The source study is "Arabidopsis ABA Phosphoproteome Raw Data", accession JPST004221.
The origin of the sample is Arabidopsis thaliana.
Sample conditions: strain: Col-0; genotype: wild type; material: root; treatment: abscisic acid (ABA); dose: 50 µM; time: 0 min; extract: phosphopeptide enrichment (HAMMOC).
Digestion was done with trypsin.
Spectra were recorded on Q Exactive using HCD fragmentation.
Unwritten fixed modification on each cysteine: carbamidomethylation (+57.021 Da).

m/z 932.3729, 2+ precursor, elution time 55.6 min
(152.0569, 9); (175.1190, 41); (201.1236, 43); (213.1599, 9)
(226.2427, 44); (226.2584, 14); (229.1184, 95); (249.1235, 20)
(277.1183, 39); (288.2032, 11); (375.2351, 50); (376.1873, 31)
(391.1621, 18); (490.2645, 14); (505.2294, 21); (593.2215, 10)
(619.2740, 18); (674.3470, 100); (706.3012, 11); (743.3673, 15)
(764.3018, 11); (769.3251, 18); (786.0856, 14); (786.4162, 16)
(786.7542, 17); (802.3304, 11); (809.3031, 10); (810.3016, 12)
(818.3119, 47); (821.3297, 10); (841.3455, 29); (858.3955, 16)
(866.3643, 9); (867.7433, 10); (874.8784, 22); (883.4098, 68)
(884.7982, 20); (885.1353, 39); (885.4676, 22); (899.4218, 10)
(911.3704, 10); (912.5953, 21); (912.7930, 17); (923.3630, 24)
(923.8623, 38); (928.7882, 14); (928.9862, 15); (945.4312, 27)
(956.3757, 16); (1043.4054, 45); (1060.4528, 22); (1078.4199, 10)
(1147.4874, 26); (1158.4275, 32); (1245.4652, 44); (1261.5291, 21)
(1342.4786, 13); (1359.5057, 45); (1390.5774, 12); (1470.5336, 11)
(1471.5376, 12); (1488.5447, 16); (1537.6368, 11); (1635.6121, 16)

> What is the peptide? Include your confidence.
- VEFENSDSDS[Phospho]PSDSLR | 98%

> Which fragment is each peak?
175.1190 [y1+], 201.1236 [a2+], 229.1184 [b2+], 249.1235 [int(EF-CO)], 277.1183 [int(EF)], 288.2032 [y2+], 375.2351 [y3+], 376.1873 [b3+], 391.1621 [int(FEN)], 490.2645 [y4+], 505.2294 [b4+], 619.2740 [b5+], 674.3470 [y6+], 706.3012 [b6+], 743.3673 [y7-H3PO4+], 769.3251 [y14-H3PO4++], 809.3031 [y14-H2O++], 818.3119 [y14++], 821.3297 [b7+], 841.3455 [y7+], 858.3955 [y8-H3PO4+], 923.3630 [p-H2O++], 923.8623 [p-NH3++], 945.4312 [y9-H3PO4+], 956.3757 [y8+], 1043.4054 [y9+], 1060.4528 [y10-H3PO4+], 1147.4874 [y11-H3PO4+], 1158.4275 [y10+], 1245.4652 [y11+], 1261.5291 [y12-H3PO4+], 1342.4786 [y12-NH3+], 1359.5057 [y12+], 1390.5774 [y13-H3PO4+], 1470.5336 [y13-H2O+], 1471.5376 [y13-H2O+ isotope], 1488.5447 [y13+], 1537.6368 [y14-H3PO4+], 1635.6121 [y14+]